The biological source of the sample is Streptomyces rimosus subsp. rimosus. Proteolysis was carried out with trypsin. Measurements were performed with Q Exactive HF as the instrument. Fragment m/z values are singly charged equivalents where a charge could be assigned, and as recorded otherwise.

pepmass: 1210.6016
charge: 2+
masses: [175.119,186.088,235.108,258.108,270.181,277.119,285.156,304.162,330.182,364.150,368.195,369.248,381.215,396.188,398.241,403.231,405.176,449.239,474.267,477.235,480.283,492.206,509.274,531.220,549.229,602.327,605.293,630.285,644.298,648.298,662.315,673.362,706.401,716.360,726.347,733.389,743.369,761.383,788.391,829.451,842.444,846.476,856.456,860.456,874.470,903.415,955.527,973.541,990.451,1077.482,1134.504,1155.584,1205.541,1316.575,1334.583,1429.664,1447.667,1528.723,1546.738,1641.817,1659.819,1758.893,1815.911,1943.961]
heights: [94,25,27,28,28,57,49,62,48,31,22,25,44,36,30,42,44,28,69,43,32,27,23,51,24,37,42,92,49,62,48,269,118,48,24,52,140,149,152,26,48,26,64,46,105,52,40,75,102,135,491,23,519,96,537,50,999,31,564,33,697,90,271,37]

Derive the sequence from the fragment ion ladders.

Precursor: m/z 1210.6016; charge: 2+; neutral mass: 2419.189 Da.

Reading the y ions from the C-terminus, with water plus a proton (19.018) as the start:
y1 175.119: +156.101 = R
y2 304.162: +129.043 = E
y3 403.231: +99.069 = V
y4 474.267: +71.036 = A
y5 602.327: +128.060 = Q
y6 673.362: +71.035 = A
y7 788.391: +115.029 = D
y8 903.415: +115.024 = D
y9 990.451: +87.036 = S
y10 1077.482: +87.031 = S
y11 1134.504: +57.022 = G
y12 1205.541: +71.037 = A
y13 1334.583: +129.042 = E
y14 1447.667: +113.084 = L/I
y15 1546.738: +99.071 = V
y16 1659.819: +113.081 = L/I
y17 1758.893: +99.074 = V
y18 1815.911: +57.018 = G
y19 1943.961: +128.050 = Q
The gap from the last y ion to the whole peptide (MH+) is 476.23, which corresponds to a gap that this step does not resolve

b ions, from the N-terminus, starting at a proton (1.007):
b 477.235: +476.228 = a gap that this step does not resolve
b 605.293: +128.058 = Q
b 662.315: +57.022 = G
b 761.383: +99.068 = V
b 874.470: +113.087 = L/I
b 973.541: +99.071 = V

Result: [476.228]QGVLVLEAGSSDDAQAVER, incomplete where a mass is shown. Any L could be I.

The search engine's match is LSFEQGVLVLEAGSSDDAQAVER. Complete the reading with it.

476.228: LSFE, 476.227 by calculation
The peptide's calculated mass is 2419.187 Da.

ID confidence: near certain
Marked peaks: {"y1": 175.119, "y2": 304.162, "y3": 403.231, "y4": 474.267, "y5": 602.327, "y6": 673.362, "y7": 788.391, "y8": 903.415, "y9": 990.451, "y10": 1077.482, "y11": 1134.504, "y12": 1205.541, "y13": 1334.583, "y14": 1447.667, "y15": 1546.738, "y16": 1659.819, "y17": 1758.893, "y18": 1815.911, "y19": 1943.961, "b4": 477.235, "b5": 605.293, "b6": 662.315, "b7": 761.383, "b8": 874.470, "b9": 973.541, "y13-H2O": 1316.575, "y14-H2O": 1429.664, "y15-H2O": 1528.723, "y16-H2O": 1641.817, "b3-H2O": 330.182, "b6-H2O": 644.298, "b7-H2O": 743.369, "b8-H2O": 856.456, "b9-H2O": 955.527, "a4": 449.239, "a7": 733.389, "a8": 846.476, "internal QG": 186.088, "internal SF": 235.108, "internal EQ": 258.108, "internal GVL": 270.181, "internal FE": 277.119, "internal QGV": 285.156, "internal SFE": 364.150, "internal GVLV": 369.248, "internal QGVL": 398.241, "internal FEQ": 405.176, "internal SFEQ": 492.206}